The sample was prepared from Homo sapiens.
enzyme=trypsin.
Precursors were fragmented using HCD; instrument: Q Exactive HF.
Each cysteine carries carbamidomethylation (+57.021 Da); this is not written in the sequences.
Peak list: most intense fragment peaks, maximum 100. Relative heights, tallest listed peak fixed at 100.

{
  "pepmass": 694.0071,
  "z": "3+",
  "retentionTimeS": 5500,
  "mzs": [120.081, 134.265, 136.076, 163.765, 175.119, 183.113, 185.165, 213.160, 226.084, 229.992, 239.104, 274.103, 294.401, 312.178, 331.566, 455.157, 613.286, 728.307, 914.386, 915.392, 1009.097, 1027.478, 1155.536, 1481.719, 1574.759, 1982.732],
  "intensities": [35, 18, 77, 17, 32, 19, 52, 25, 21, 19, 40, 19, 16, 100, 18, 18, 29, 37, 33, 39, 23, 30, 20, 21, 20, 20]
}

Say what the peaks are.
- 175.12: y1 +R
- 312.18: y2 +H
- 613.29: y4 +WD
- 728.31: y5 +D
- 914.39: y6 +W
- 1027.48: y7 +L
- 1155.54: y8 +Q
- 213.16: b2 +VL
- 185.17: a2

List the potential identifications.
VLDNQNLQQLWDWDHR
Posterior probability: 99%

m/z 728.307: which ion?
The signal at m/z 728.307 corresponds to y5, namely the last 5 residues (DWDHR), charge 1+.